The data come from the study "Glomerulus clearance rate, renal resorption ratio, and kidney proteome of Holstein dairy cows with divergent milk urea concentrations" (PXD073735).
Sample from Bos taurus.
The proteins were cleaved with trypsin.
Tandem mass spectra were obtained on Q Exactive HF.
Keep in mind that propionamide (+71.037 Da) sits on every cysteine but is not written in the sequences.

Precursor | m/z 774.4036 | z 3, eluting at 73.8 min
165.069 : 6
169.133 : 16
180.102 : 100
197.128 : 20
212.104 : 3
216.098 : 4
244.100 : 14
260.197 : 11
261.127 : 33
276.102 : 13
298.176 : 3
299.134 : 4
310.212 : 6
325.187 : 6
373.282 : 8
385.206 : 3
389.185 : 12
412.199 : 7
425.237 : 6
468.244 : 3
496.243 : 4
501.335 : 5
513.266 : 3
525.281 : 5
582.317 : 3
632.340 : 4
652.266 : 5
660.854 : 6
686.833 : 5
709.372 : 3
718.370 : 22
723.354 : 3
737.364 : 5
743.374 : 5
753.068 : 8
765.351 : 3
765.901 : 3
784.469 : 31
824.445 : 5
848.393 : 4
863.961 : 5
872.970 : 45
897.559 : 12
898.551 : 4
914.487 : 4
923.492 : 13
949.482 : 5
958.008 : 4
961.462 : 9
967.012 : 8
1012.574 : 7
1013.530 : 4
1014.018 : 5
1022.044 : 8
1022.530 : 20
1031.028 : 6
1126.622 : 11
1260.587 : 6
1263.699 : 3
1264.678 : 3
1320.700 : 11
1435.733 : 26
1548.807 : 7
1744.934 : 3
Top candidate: LM(ox)QSTPVIDGHNDLPWQLLK
How sure: secure, 99%
Also possible: nothing close
Mods: oxidation on M2; Formula: C104H165N27O31S; Theoretical neutral mass: 2320.1886 Da; Precursor mass error: +0.2 ppm; Matched intensity: 65%; Bonds covered: 16 of 19; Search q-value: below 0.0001; Organism: Bos taurus; Precursor neutral mass: 2320.189 Da
Fragment matches:
197.13: b2-CH4SO+
216.10: internal-QS
260.20: y2+
261.13: b2+
276.10: internal-M(ox)Q
298.18: internal-TPV
310.21: internal-PVI
325.19: b3-CH4SO+
373.28: y3+
385.21: internal-STPV
389.19: b3+
412.20: internal-PWQ
425.24: internal-PVID
501.34: y4+
513.27: b5-CH4SO+
525.28: internal-LPWQ
632.34: y10++
660.85: y11++
709.37: y12-H2O++
718.37: y12++
753.07: p-CH4SO+++
765.90: y13-H2O++
784.47: y6+
824.45: y14++
863.96: y15-H2O++
872.97: y15++
897.56: y7+
914.49: y16-H2O++
923.49: y16++
958.01: y17-H2O++
967.01: y17++
1012.57: y8+
1022.04: y18-H2O++
1022.53: y18-NH3++
1031.03: y18++
1126.62: y9+
1320.70: y11+
1435.73: y12+
1548.81: y13+
1744.93: y15+